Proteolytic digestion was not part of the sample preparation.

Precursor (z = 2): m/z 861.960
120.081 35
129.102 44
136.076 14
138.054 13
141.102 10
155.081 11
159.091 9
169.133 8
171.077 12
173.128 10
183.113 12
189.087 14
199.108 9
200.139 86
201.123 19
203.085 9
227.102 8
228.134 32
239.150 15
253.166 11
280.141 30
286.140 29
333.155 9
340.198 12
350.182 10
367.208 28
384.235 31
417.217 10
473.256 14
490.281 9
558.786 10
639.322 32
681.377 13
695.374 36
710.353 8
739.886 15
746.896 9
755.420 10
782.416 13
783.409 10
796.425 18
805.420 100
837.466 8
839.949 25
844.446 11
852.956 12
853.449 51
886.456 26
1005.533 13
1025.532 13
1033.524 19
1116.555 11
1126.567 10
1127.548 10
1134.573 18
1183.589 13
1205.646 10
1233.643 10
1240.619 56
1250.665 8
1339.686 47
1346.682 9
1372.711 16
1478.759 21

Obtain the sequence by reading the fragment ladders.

For the precursor at m/z 861.960 in charge state 2+, the neutral mass is 1721.905 Da.

y series, read from the C-terminus, starting from water plus a proton (19.018):
y 490.281: +471.263 = a gap, not read here
y 837.466: +347.185 = a gap, not read here
y 1025.532: +188.066 = a gap that may be G + M, or S + T (this step gives no order)
y 1126.567: +101.035 = T
y 1183.589: +57.022 = G
y 1240.619: +57.030 = G
y 1339.686: +99.067 = V
Gap from the last y ion to MH+: 383.23 = a gap, not read here

Reading the b ions from the N-terminus, with a proton (1.007) as the start:
b2 228.134: +227.127 = a gap that may be A + R, or L/I + N, or Q + V (this step gives no order)
b3 384.235: +156.101 = R
b 755.420: +371.185 = a gap, not read here
b 886.456: +131.036 = M
b 1033.524: +147.068 = F
b 1134.573: +101.049 = T
b 1233.643: +99.070 = V
Subtract the last b ion from the whole peptide (MH+, less water): 471.26 = a gap, not read here

Given the precursor mass, the b ion at 755.420 and the y ion at 1025.532 break bonds that are 57.03 apart: G

That gives [227.127 Da]RVGGTGMFTV[471.263 Da]; these steps do not settle the rest.

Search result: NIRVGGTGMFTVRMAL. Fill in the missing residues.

227.127: NI, 227.127 by calculation
471.263: RMAL, 471.263 by calculation
Total: 1721.907 Da calculated, 1721.905 Da from the precursor.

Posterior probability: 99%
Labelled peaks:
immonium F 120.081
int TV-CO 173.128
int TV-H2O 183.113
a2 200.139
int TV 201.123
int MA 203.085
b2 228.134
b3-NH3 367.208
b3 384.235
y4-NH3 473.256
y4 490.281
b11-H2O(2+) 558.786
b13(2+) 695.374
y14-NH3(2+) 739.886
b8 755.420
y7 837.466
precursor-H2O(2+) 852.956
precursor-NH3(2+) 853.449
b9 886.456
a10 1005.533
y9 1025.532
b10 1033.524
b11-H2O 1116.555
y10 1126.567
b11 1134.573
y11 1183.589
a12 1205.646
b12 1233.643
y12 1240.619
y13 1339.686
b13-NH3 1372.711
y14-NH3 1478.759